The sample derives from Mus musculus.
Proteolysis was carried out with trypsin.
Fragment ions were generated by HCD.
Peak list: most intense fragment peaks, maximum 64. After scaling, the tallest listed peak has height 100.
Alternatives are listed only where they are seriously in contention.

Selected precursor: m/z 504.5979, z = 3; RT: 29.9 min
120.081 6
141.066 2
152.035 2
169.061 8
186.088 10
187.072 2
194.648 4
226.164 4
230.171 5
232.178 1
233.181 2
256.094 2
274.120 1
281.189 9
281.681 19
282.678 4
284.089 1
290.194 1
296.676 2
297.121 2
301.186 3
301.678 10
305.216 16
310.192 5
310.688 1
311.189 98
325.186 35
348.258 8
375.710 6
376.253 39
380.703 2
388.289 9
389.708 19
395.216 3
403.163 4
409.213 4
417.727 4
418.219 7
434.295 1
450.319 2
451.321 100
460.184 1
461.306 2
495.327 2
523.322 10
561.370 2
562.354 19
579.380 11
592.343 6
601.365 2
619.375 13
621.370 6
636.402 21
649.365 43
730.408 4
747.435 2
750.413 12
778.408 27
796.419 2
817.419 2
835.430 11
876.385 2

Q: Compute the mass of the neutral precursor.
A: 1510.772 Da = 3 × (m/z − 1.00728).

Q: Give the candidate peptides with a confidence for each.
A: [TMTpro]-AFS[Phospho]GEGQK[TMTpro] [very high]

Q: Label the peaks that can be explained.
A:
  451.32 y1
  226.16 y1^2+
  579.38 y2
  290.19 y2^2+
  636.40 y3
  376.25 b1
  523.32 b2
  876.39 b5
  434.30 y1-NH3
  561.37 y2-H2O
  562.35 y2-NH3
  281.68 y2-NH3^2+
  619.38 y3-NH3
  310.19 y3-NH3^2+
  747.44 y4-H2O
  592.34 b3-H3PO4
  649.37 b4-H3PO4
  778.41 b5-H3PO4
  835.43 b6-H3PO4
  348.26 a1
  495.33 a2
  169.06 internal GE-H2O
  186.09 internal GQ
  187.07 internal GE
  120.08 imm F
  305.22 intact tag

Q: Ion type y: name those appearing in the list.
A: y1, y2 and y3.

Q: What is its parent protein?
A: UBX domain-containing protein 2B (Ubxn2b, Q0KL01), residues 214 to 221.